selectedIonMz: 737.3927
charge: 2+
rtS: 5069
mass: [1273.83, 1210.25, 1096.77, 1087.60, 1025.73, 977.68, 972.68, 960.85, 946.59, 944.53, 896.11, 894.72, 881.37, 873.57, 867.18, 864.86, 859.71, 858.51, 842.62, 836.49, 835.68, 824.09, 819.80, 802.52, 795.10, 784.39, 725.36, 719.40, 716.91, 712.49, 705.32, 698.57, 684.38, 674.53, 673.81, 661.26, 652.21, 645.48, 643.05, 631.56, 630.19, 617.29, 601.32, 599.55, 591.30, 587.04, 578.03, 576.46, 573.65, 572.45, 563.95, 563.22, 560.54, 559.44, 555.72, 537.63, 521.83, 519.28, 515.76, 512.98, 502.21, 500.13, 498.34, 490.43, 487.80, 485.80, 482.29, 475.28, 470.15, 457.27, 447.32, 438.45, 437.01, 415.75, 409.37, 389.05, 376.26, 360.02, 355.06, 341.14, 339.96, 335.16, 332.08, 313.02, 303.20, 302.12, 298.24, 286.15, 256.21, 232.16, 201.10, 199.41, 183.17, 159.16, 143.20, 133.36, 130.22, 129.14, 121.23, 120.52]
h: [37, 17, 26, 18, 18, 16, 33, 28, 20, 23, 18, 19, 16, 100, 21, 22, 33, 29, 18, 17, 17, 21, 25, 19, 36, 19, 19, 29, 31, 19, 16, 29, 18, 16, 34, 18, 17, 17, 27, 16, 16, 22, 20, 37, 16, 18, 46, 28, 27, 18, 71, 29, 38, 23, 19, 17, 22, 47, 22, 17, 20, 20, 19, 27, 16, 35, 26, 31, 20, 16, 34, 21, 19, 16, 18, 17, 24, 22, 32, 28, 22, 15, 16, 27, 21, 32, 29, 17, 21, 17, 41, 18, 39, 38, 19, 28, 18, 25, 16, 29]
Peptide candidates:
1. LSADDVAEILATGAK | almost certain, 99%
Modified residues: none; Formula: C63H108N16O24; Error: -0.9 ppm; Matched intensity: 19%; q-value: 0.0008; Species: Methylorubrum extorquens; Measured neutral mass: 1472.771 Da; Order not fixed by the main ion series: L1-S2, A3-D4, T12-K15
Ions assigned:
  873.57 y9
  201.10 b2
  183.17 b2-18
  560.54 y6
  1273.83 y13
  447.32 y5
  673.81 y7
  972.68 y10
  376.26 y4
  502.21 b5
  601.32 b6
  802.52 y8
  1087.60 y11

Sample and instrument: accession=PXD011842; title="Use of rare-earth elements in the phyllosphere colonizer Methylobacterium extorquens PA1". The biological source of the sample is Methylorubrum extorquens PA1. Proteolysis: trypsin. The mass spectrometer used was Orbitrap Fusion, with HCD as the fragmentation method. The fragment scans are low resolution (about ±0.5 m/z).